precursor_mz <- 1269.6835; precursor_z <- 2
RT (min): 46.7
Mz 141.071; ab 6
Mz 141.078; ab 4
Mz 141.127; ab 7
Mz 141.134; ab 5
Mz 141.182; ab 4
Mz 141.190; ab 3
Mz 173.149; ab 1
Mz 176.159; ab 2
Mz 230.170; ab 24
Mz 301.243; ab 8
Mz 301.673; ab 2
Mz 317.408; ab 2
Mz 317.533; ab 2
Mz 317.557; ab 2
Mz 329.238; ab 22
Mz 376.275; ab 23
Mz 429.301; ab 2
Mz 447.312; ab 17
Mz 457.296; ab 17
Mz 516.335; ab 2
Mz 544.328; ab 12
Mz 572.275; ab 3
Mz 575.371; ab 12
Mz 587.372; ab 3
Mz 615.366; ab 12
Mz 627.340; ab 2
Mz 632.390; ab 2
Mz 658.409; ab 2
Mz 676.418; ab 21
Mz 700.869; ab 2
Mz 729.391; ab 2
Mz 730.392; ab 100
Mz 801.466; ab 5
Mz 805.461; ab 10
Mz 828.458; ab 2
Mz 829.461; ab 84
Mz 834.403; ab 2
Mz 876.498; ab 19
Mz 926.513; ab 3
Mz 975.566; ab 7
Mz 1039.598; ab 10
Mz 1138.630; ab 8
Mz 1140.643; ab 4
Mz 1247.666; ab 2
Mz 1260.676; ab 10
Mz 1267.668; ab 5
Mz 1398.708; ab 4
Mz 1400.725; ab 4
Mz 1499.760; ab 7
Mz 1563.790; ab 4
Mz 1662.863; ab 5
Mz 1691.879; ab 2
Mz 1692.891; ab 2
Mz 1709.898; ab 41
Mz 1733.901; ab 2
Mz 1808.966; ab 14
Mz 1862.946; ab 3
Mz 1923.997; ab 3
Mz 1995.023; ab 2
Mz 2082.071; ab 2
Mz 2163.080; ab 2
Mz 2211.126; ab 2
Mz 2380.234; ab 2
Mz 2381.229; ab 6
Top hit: [TMT6plex]-VQSADVPITMEYVAETQAK[TMT6plex]
Estimated probability: 0.99
Also possible: n/a
Modifications: a TMT 6/10/11-plex tag on the N-terminus and a TMT 6/10/11-plex tag on K19 | Theoretical neutral mass: 2537.3453 Da | Error: +2.8 ppm | Matched intensity: 89% | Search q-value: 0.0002 | Organism: Oceanidesulfovibrio marinus | Neutral mass: 2537.352 Da
Assigned peaks:
Mz 141.071; ab 6; id unassigned
Mz 141.078; ab 4; id unassigned
Mz 141.127; ab 7; id unassigned
Mz 141.134; ab 5; id unassigned
Mz 141.182; ab 4; id unassigned
Mz 141.190; ab 3; id unassigned
Mz 173.149; ab 1; id unassigned
Mz 176.159; ab 2; id unassigned
Mz 230.170; ab 24; id tag ion
Mz 301.243; ab 8; id a1
Mz 301.673; ab 2; id unassigned
Mz 317.408; ab 2; id unassigned
Mz 317.533; ab 2; id unassigned
Mz 317.557; ab 2; id unassigned
Mz 329.238; ab 22; id b1
Mz 376.275; ab 23; id y1
Mz 429.301; ab 2; id a2
Mz 447.312; ab 17; id y2
Mz 457.296; ab 17; id b2
Mz 516.335; ab 2; id a3
Mz 544.328; ab 12; id b3
Mz 572.275; ab 3; id internal-PITME
Mz 575.371; ab 12; id y3
Mz 587.372; ab 3; id a4
Mz 615.366; ab 12; id b4
Mz 627.340; ab 2; id unassigned
Mz 632.390; ab 2; id unassigned
Mz 658.409; ab 2; id y4-H2O
Mz 676.418; ab 21; id y4
Mz 700.869; ab 2; id unassigned
Mz 729.391; ab 2; id unassigned
Mz 730.392; ab 100; id b5
Mz 801.466; ab 5; id a6
Mz 805.461; ab 10; id y5
Mz 828.458; ab 2; id unassigned
Mz 829.461; ab 84; id b6
Mz 834.403; ab 2; id unassigned
Mz 876.498; ab 19; id y6
Mz 926.513; ab 3; id b7
Mz 975.566; ab 7; id y7
Mz 1039.598; ab 10; id b8
Mz 1138.630; ab 8; id y8
Mz 1140.643; ab 4; id b9
Mz 1247.666; ab 2; id unassigned
Mz 1260.676; ab 10; id prec-H2O(2+)
Mz 1267.668; ab 5; id y9
Mz 1398.708; ab 4; id y10
Mz 1400.725; ab 4; id b11
Mz 1499.760; ab 7; id y11
Mz 1563.790; ab 4; id b12
Mz 1662.863; ab 5; id b13
Mz 1691.879; ab 2; id y13-H2O
Mz 1692.891; ab 2; id y13-H2O M+1
Mz 1709.898; ab 41; id y13
Mz 1733.901; ab 2; id b14
Mz 1808.966; ab 14; id y14
Mz 1862.946; ab 3; id b15
Mz 1923.997; ab 3; id y15
Mz 1995.023; ab 2; id y16
Mz 2082.071; ab 2; id y17
Mz 2163.080; ab 2; id b18
Mz 2211.126; ab 2; id unassigned
Mz 2380.234; ab 2; id unassigned
Mz 2381.229; ab 6; id unassigned

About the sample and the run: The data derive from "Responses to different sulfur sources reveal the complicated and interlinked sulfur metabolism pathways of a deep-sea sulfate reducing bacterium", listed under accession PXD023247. Sample organism: Oceanidesulfovibrio marinus. The sample: run type: fraction series; strain: CS1; material: cells. The digestion used trypsin. Acquisition: HCD on Q Exactive Plus.